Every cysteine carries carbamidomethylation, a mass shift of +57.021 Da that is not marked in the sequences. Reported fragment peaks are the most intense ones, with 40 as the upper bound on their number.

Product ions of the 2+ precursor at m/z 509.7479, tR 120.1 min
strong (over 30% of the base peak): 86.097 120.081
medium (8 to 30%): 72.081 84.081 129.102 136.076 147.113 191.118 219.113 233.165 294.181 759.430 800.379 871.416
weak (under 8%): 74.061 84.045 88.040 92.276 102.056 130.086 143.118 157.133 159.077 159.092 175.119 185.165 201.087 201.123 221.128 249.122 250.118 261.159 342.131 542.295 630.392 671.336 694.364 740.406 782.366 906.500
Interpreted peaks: y1 (147.113) | y2 (294.181) | y4 (542.295) | y5 (671.336) | y6 (800.379) | y7 (871.416) | b2 (219.113) | y1-H2O (129.102) | y1-NH3 (130.086) | y6-H2O (782.366) | a2 (191.118) | int(AE) (201.087) | int(TF-CO) (221.128) | int(TF) (249.122) | T immonium (74.061) | E-H2O immonium (84.045) | K-NH3 immonium (84.081) | E immonium (102.056) | F immonium (120.081)
Candidate: FAEETFFK
Match confidence: 99%
PTMs: none
Formula: C50H67N9O14
Calculated monoisotopic mass: 1017.4807 Da
Mass error: +0.5 ppm
Explained intensity: 64%
Bond coverage: 6 of 7
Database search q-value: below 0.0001
From protein: Calreticulin-like protein (THAPSDRAFT_34810, B8C4G1)
Observed mass: 1017.481 Da
Stretches of unproven order: T5-F6

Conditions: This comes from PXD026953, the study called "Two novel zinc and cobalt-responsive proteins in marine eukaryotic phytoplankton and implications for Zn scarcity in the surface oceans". Sample details: organism: Thalassiosira pseudonana; strain: CCMP1335; material: whole cells; treatment: zinc added (no cobalt); time: log phase; medium: EDTA-buffered trace metal seawater medium. Digestion was done with trypsin. Mass spectrometer used: Q Exactive.